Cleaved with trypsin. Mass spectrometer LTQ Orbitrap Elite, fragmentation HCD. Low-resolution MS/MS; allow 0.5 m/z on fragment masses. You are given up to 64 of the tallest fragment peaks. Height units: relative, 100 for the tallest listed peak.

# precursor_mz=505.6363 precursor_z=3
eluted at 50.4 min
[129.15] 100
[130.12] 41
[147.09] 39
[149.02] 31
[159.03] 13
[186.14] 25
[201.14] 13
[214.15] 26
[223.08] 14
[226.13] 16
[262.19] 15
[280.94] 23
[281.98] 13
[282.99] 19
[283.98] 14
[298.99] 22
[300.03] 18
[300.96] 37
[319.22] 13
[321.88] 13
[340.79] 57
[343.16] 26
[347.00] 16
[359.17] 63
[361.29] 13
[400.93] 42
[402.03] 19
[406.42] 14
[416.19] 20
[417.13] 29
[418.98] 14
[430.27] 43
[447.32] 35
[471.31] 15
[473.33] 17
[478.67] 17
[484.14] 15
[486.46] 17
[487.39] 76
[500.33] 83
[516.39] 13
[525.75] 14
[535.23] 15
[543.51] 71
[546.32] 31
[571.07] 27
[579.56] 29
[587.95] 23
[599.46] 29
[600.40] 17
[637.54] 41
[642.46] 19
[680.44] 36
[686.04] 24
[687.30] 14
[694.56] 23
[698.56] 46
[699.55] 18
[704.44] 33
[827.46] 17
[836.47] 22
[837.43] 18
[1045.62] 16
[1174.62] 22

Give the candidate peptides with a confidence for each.
1) KPLFIVLSAVGQDK (almost certain)

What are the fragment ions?
y1-H2O at 129.15, y1 at 147.09, b2 at 226.13, y2 at 262.19, b7++ at 406.42, y4-NH3 at 430.27, y4 at 447.32, b4 at 486.46, b10++ at 535.23, y5 at 546.32, b5 at 599.46, b6 at 698.56, b6 iso1 at 699.55, y7 at 704.44

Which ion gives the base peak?
The annotation at m/z 129.15 is y1-H2O, which stands for the last residue (K), charge 1+ after loss of water.